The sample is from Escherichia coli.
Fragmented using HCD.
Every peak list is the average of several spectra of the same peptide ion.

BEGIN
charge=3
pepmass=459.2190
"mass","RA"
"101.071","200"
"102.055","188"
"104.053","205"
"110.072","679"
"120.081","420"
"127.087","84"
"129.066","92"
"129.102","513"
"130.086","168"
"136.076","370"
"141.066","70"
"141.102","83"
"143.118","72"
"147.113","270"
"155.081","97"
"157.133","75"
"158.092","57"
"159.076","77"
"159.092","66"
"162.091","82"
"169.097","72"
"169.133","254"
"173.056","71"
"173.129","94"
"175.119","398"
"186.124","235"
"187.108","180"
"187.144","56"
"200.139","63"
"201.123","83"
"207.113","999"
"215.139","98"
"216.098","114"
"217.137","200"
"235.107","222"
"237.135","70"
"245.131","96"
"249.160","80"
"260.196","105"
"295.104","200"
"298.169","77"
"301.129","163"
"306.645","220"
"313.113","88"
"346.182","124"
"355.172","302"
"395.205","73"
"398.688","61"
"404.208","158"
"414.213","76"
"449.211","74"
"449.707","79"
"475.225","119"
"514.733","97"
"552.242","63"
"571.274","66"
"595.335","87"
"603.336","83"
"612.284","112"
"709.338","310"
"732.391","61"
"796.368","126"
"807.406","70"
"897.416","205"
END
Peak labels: 207.113 a2 | 110.072 H immonium | 120.081 F immonium | 175.119 y1 | 709.338 y6 | 355.172 y6^2 | 235.107 b2 | 306.645 y5^2 | 897.416 y8 | 104.053 M immonium | 217.137 int(LM-28) | 102.055 E immonium | 796.368 y7 | 346.182 y3 | 475.225 y4 | 612.284 y5 | 514.733 y9^2 | 245.131 int(LM) | 449.707 y8^2 isotope | 449.211 y8^2 | 571.274 y10^2 | 398.688 y7^2 | 158.092 y1-17
Proposed peptide: SFLMTSPHEGNR (confidence 0.99)
Intensity explained: 51%; Source protein: Probable multidrug ABC transporter ATP-binding protein YbhF (ybhF, P0A9U1); Stretches of unproven order: S1-F2, G10-N11